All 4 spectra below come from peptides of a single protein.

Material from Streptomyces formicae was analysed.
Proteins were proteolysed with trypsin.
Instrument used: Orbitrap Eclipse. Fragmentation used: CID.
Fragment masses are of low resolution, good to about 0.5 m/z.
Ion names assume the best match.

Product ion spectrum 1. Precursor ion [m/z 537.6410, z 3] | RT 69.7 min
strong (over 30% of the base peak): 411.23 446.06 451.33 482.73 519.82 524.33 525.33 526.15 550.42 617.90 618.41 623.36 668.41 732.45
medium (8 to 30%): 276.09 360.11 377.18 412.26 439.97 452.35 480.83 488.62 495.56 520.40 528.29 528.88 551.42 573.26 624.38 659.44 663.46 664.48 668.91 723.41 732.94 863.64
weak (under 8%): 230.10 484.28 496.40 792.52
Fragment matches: 276.09 y2, 360.11 y3-NH3, 377.18 y3, 484.28 b6++, 519.82 b7++, 573.26 y5, 617.90 b9++, 659.44 b10-H2O++, 668.41 b3 or b10++, 723.41 b11-H2O++, 732.45 b11++
Top candidate: [TMTpro]-LHLVEAAPVTQE
Reliability: near certain

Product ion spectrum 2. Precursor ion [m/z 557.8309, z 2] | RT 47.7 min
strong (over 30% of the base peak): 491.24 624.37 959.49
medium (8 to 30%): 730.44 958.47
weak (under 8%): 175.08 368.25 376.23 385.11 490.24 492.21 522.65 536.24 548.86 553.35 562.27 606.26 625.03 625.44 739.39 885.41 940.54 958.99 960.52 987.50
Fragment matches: 175.08 y1, 368.25 y3-NH3, 376.23 b1, 491.24 b2, 492.21 b2 isotope, 548.86 precursor-H2O++, 553.35 y5, 562.27 b3, 624.37 y6, 730.44 b5, 739.39 y7, 940.54 b7
Top candidate: [TMTpro]-ADAPAPLR
Reliability: near certain

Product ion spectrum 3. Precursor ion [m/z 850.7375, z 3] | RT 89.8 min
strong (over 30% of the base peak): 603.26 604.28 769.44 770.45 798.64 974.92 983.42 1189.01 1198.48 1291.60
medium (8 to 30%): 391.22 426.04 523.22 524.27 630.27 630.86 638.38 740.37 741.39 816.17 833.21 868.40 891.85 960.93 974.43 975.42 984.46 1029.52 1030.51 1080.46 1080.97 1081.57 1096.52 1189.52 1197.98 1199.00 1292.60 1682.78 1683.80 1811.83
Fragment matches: 391.22 y3, 603.26 y5, 604.28 y5 isotope, 630.27 y10++, 638.38 b3, 740.37 y6, 741.39 y6 isotope, 769.44 b4, 770.45 b4 isotope, 868.40 y7, 891.85 y14++, 974.92 b13++, 983.42 y8, 984.46 y8 isotope, 1029.52 b6, 1030.51 b6 isotope, 1080.97 b15++, 1096.52 y9, 1189.01 b17++, 1291.60 b8, 1292.60 b8 isotope, 1682.78 b11
Top candidate: [TMTpro]-IYGMPYFDYLDQHPDTDR
Reliability: near certain

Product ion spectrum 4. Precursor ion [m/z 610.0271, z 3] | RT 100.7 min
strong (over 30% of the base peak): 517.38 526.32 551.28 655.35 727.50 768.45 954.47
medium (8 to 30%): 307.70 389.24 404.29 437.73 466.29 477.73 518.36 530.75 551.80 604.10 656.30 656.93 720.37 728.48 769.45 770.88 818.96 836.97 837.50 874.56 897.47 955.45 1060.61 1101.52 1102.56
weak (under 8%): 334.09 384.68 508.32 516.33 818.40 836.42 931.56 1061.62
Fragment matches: 307.70 b3++, 384.68 y6++, 389.24 y3, 404.29 b1, 466.29 b6++, 477.73 y8++, 508.32 y4-H2O, 517.38 b2, 518.36 b2 isotope, 526.32 y4, 530.75 b7++, 551.28 y9++, 604.10 precursor-H2O+++, 655.35 y5, 720.37 b10++, 727.50 b4, 728.48 b4 isotope, 768.45 y6, 769.45 y6 isotope, 770.88 b11++, 818.40 b12-H2O++, 874.56 b5, 897.47 y7, 931.56 b6, 954.47 y8, 955.45 y8 isotope, 1060.61 b7, 1061.62 b7 isotope, 1101.52 y9, 1102.56 y9 isotope
Top candidate: [TMTpro]-VLPLFGELEHTLR
Reliability: near certain

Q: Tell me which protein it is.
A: O-methyltransferase (KY5_6675, A0A291QJR9).

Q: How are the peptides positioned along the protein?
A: ADAPAPLR (88-95), VLPLFGELEHTLR (105-117), IYGMPYFDYLDQHPDTDR (126-143), LHLVEAAPVTQE (330-341).

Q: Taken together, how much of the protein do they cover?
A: The peptides include 51 of the 341 residues of the protein (15%).